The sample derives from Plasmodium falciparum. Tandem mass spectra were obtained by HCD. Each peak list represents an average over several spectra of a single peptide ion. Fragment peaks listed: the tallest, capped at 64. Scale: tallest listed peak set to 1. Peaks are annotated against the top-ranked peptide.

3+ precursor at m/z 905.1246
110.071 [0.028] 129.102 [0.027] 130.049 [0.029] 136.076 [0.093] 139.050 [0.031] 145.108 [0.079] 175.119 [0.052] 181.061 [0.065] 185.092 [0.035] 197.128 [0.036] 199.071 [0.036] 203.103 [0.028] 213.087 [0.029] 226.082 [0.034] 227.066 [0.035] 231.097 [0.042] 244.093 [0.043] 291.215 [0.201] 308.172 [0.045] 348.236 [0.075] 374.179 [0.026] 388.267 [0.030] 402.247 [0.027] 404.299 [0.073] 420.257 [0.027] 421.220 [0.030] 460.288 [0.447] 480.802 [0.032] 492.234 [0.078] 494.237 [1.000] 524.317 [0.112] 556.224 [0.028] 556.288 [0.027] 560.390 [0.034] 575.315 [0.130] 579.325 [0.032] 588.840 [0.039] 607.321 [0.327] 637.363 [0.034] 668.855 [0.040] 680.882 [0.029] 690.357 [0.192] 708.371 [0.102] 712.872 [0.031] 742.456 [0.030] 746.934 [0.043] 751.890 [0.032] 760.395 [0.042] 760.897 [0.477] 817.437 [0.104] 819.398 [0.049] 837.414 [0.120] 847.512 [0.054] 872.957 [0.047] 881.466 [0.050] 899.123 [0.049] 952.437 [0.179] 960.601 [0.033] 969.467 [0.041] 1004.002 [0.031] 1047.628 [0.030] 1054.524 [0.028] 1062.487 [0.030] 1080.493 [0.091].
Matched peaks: 136.076 [Imm-Y]; 145.108 [intact tag]; 175.119 [y(1)]; 185.092 [internal PS]; 203.103 [internal TE-CO]; 213.087 [internal TE-H2O]; 231.097 [internal TE]; 244.093 [internal DQ]; 308.172 [b(1)]; 460.288 [y(4)]; 480.802 [y(7)^2]; 494.237 [b(3)]; 524.317 [y(8)^2]; 575.315 [y(5)]; 579.325 [a(4)]; 588.840 [y(9)^2]; 607.321 [b(4)]; 668.855 [y(10)^2]; 690.357 [b(5)-H2O]; 708.371 [b(5)]; 751.890 [y(12)-H2O^2]; 760.897 [y(12)^2]; 817.437 [y(13)^2]; 819.398 [b(6)-H2O]; 837.414 [b(6)]; 847.512 [y(6)]; 872.957 [y(14)-NH3^2]; 881.466 [y(14)^2]; 899.123 [parent-H2O^3]; 952.437 [b(7)]; 960.601 [y(7)]; 1047.628 [y(8)]; 1062.487 [b(8)-H2O]; 1080.493 [b(8)]
Ranked matches:
- [+144.1021]-YADLTEDQLPSC[+57.0215]ESLK[+144.1021]DTIAR, 99%
Mods: an iTRAQ 4-plex tag on the N-terminus, carbamidomethylation on C12 and an iTRAQ 4-plex tag on K16 | Calculated mass: 2712.3520 Da | Share of listed intensity explained: 77% | Bonds covered: 16 of 20